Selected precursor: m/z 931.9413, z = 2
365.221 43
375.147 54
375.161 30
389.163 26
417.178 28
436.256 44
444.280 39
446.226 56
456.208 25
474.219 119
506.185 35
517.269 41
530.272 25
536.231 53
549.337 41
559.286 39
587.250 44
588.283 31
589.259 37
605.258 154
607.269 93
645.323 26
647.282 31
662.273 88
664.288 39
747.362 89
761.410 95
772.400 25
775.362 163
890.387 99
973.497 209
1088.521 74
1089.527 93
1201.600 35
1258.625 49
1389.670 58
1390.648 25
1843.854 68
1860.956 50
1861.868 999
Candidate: STGEVMGIDPDPDIAFAK
Estimated confidence: 0.99
Close rivals: none
PTMs: none; Elemental formula: C81H127N19O29S; Explained intensity: 48%; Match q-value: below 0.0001; Species: Akkermansia muciniphila; Observed mass: 1861.868 Da; Stretches of unproven order: S1-E4, P10-D11, P12-D13, F16-K18
Matched peaks:
365.221 43 y(3)
375.147 54 b(4)
375.161 30 none
389.163 26 none
417.178 28 int(GEVM)
436.256 44 y(4)
444.280 39 none
446.226 56 none
456.208 25 b(5)-H2O
474.219 119 b(5)
506.185 35 none
517.269 41 none
530.272 25 none
536.231 53 none
549.337 41 y(5)
559.286 39 none
587.250 44 b(6)-H2O
588.283 31 none
589.259 37 none
605.258 154 b(6)
607.269 93 none
645.323 26 none
647.282 31 none
662.273 88 b(7)
664.288 39 none
747.362 89 a(8)
761.410 95 y(7)
772.400 25 none
775.362 163 b(8)
890.387 99 b(9)
973.497 209 y(9)
1088.521 74 y(10)
1089.527 93 y(10) iso1
1201.600 35 y(11)
1258.625 49 y(12)
1389.670 58 y(13)
1390.648 25 none
1843.854 68 none
1860.956 50 none
1861.868 999 none
Further peaks fit a co-eluting peptide: STAEFAGPAELSSFYER (2+, m/z 931.43): 389.163 [b(4)] | 536.231 [b(5)] | 607.269 [b(6)] | 664.288 [b(7)]

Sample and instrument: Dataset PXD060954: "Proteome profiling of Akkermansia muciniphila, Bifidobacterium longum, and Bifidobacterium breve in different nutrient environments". The sample was prepared from Akkermansia muciniphila ATCC BAA-835. Experimental condition: strain: ATCC BAA-835; treatment: monoculture; medium: BHI base medium; material: cell pellet; time: 24 h. The protease used was trypsin. For these measurements the instrument was timsTOF Pro.